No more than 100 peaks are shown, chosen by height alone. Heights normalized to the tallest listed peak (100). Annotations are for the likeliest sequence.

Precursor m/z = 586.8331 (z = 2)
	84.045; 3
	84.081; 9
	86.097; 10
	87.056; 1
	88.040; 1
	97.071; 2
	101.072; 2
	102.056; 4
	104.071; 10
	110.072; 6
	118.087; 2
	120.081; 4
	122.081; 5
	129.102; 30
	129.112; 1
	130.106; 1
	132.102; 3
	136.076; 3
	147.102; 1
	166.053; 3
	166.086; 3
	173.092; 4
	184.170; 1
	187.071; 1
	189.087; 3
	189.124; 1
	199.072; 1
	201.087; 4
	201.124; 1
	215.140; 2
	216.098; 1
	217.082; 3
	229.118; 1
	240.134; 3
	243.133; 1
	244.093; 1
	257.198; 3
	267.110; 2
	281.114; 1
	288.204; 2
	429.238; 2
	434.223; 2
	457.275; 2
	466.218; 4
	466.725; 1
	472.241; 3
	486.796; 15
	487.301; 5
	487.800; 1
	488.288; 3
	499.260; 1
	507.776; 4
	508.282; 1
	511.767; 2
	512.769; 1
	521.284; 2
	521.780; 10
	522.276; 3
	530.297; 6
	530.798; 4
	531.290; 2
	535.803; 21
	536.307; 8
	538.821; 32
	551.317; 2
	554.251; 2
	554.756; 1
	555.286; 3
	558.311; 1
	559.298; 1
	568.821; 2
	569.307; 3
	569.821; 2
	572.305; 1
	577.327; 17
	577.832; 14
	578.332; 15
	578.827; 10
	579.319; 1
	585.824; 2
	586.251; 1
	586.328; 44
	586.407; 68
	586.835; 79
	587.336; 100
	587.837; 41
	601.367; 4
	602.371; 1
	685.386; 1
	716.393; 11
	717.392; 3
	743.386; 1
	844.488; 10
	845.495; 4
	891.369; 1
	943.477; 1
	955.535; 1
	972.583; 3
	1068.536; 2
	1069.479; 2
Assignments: 132.102: y1, 288.204: y2, 488.288: y4, 601.367: y5, 716.393: y6, 844.488: y7, 972.583: y8, 486.796: y8(2+), 551.317: y9(2+), 201.087: b2, 457.275: b4, 572.305: b5, 685.386: b6, 521.284: b9(2+), 173.092: a2, 586.835: precursor(2+), 84.045: imm(E-H2O), 84.081: imm(K-NH3), 86.097: imm(L/I), 88.040: imm(D), 102.056: imm(E), 129.112: imm(R), 487.301: y8(2+) isotope, 487.800: y8(2+) 2nd isotope, 587.336: precursor(2+) isotope, 587.837: precursor(2+) 2nd isotope, 602.371: y5 isotope, 717.392: y6 isotope, 845.495: y7 isotope
Best candidate: AEKKDIAERL
Conf.: secure
Other candidates: -
Modified residues: none | Molecular formula: C50H89N15O17 | Matched intensity: 45% | Bond coverage: 8 of 9 | Organism: Homo sapiens | Measured neutral mass: 1171.652 Da

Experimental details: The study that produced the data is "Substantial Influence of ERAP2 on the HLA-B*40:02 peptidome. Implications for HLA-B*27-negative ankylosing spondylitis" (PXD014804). The biological source of the sample is Homo sapiens. Recorded for this sample: strain: HMy2.C1R transfected with HLA-B*40:02; material: B lymphoblastoid cells; extract: HLA class I-bound peptides (W6/32 immunoaffinity, acid elution). There was no protease digestion in this experiment. Fragmentation by HCD; spectra measured on Q Exactive.